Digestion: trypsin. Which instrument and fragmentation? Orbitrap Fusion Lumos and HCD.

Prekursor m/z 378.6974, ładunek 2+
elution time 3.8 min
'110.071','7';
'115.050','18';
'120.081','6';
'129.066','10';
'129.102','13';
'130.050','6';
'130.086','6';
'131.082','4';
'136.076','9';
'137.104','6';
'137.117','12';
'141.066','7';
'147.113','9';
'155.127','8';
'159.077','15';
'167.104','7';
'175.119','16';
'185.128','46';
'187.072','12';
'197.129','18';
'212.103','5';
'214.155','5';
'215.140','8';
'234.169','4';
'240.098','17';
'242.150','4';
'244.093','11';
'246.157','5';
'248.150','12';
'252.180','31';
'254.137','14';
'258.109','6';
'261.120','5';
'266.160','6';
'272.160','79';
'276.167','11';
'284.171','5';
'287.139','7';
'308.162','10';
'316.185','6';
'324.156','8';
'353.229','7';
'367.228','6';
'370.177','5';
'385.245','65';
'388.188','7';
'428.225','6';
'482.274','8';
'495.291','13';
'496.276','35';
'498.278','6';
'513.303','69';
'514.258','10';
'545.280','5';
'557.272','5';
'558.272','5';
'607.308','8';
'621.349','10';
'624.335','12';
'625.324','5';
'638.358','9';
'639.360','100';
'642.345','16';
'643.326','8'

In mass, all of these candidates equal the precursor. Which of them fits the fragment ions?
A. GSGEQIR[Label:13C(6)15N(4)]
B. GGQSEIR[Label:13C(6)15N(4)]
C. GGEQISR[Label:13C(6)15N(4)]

C fits best.

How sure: 0.99
Interpreted peaks: 272.160: y2, 513.303: y4, 385.245: y3, 185.128: y1, 496.276: y4-NH3, 115.050: b2, 240.098: internal EQ-H2O, 642.345: y5, 159.077: internal GE-CO, 495.291: y4-H2O, 624.335: y5-H2O, 248.150: y4-H2O 2+, 187.072: internal GE, 244.093: b3, 258.109: internal EQ, 214.155: internal QI-CO, 625.324: y5-NH3, 242.150: internal QI